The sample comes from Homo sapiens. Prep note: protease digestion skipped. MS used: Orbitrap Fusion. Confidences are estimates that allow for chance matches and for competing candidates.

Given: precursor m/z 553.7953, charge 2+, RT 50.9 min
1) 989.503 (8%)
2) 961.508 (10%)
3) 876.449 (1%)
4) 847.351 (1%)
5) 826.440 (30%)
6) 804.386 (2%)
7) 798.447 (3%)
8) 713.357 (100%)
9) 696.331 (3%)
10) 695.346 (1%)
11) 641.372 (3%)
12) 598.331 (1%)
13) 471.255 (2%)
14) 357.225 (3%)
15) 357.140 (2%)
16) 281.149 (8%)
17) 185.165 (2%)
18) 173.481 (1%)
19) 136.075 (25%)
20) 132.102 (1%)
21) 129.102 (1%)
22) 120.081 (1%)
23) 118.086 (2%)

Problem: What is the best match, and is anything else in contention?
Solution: RLSPGSDIYV
ID confidence: 0.99

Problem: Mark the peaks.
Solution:
118.086 y1 +V
281.149 y2 +Y
357.225 b3 +RLS
598.331 b6 +PGS
713.357 b7 +D
826.440 b8 +I
989.503 b9 +Y
695.346 b7-H2O
696.331 b7-NH3
798.447 a8
961.508 a9
357.140 internal PGSD
136.075 imm(Y)

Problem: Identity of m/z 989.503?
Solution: m/z 989.503 is assigned as b9, that is, the first 9 residues (RLSPGSDIY), charge 1+.